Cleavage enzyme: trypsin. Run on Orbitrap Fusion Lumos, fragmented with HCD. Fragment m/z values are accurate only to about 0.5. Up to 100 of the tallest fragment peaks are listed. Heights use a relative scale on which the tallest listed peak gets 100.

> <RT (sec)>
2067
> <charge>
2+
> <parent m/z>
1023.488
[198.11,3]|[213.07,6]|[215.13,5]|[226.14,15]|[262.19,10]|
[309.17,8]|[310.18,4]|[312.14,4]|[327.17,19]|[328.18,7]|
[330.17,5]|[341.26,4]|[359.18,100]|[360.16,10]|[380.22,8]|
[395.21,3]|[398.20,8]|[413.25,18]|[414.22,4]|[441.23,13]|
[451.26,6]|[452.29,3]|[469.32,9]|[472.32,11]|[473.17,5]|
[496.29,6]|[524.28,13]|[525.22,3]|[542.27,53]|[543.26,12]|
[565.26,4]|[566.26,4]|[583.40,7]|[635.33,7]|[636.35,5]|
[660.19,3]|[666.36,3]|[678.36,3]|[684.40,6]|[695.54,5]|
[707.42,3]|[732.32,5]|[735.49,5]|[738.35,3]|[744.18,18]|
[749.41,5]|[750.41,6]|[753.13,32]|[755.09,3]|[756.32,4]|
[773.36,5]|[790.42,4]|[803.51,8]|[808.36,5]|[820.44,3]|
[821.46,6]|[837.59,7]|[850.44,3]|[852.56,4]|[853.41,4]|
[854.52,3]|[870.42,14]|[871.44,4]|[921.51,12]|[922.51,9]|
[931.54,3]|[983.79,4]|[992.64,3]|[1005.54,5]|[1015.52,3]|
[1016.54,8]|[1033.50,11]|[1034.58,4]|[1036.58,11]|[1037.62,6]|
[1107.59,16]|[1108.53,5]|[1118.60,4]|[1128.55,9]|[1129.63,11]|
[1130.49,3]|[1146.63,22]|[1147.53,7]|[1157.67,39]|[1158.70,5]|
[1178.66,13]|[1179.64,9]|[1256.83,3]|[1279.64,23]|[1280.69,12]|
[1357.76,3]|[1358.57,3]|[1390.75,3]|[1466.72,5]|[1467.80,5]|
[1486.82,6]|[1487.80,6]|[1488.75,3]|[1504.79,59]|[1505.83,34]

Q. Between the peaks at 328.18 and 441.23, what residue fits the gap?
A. Gap: 113.05 | Match: leucine or isoleucine (L/I) | Residue mass: 113.08

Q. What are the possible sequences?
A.
- [-17.0265]-QTDLTPQTAANTADYIPDK: 0.99

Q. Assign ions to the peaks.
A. b2 213.07; y2 262.19; b3 328.18; y3-H2O 341.26; y3 359.18; y3 isotope 360.16; a4 413.25; b4 441.23; y4 472.32; b5-H2O 524.28; b5 542.27; b5 isotope 543.26; y5 635.33; y6-H2O 732.32; b7-H2O 749.41; y14++ 753.13; y15++ or y7-H2O 803.51; y7 821.46; b8-H2O 850.44; b9-H2O 921.51; y8 922.51; y9 1036.58; y9 isotope 1037.62; y10 1107.59; y10 isotope 1108.53; y11 1178.66; y11 isotope 1179.64; y12 1279.64; y12 isotope 1280.69; y13-NH3 1390.75; y14-H2O 1486.82; y14 1504.79; y14 isotope 1505.83

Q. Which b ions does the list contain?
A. b2, b3, b4 and b5.

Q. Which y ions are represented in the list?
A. y2, y3, y4, y5, y7, y8, y9, y10, y11, y12 and y14.

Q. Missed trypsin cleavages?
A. Zero.